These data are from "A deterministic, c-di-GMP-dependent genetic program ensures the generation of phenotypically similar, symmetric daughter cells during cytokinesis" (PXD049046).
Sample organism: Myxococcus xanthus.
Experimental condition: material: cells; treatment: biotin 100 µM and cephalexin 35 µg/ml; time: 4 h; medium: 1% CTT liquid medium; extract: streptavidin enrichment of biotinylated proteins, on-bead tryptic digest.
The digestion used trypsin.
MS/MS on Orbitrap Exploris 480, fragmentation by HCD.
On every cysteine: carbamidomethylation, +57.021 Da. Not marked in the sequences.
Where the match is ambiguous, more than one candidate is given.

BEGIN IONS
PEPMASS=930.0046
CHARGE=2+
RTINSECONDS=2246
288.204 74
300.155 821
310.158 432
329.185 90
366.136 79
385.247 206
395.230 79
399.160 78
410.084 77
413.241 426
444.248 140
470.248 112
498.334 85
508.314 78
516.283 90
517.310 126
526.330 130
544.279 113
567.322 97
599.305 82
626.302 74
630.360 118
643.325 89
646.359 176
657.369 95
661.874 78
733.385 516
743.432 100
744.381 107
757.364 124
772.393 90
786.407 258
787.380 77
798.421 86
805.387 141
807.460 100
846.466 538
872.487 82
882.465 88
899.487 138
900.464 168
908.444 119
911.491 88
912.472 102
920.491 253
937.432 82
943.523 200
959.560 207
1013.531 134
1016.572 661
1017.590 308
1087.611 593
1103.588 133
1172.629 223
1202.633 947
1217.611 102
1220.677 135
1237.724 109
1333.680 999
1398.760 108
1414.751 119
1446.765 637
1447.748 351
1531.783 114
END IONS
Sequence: LGEILMDAGLLSETQLR - 99%
Modified residues: none | Molecular formula: C80H139N21O27S | Mass error: +4.1 ppm | Explained intensity: 58% | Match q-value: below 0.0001 | Source protein: General secretory system II protein E, N-terminal domain protein (MXAN_3836, Q1D5Q5) | Residues: 72-88
Assigned peaks:
| m/z | ion |
|---|---|
| 288.204 | y2 |
| 300.155 | b3 |
| 385.247 | a4 |
| 395.230 | b4-H2O |
| 413.241 | b4 |
| 508.314 | b5-H2O |
| 517.310 | y4 |
| 526.330 | b5 |
| 646.359 | y5 |
| 657.369 | b6 |
| 733.385 | y6 |
| 772.393 | b7 |
| 846.466 | y7 |
| 900.464 | b9 |
| 959.560 | y8 |
| 1013.531 | b10 |
| 1016.572 | y9 |
| 1087.611 | y10 |
| 1202.633 | y11 |
| 1333.680 | y12 |
| 1446.765 | y13 |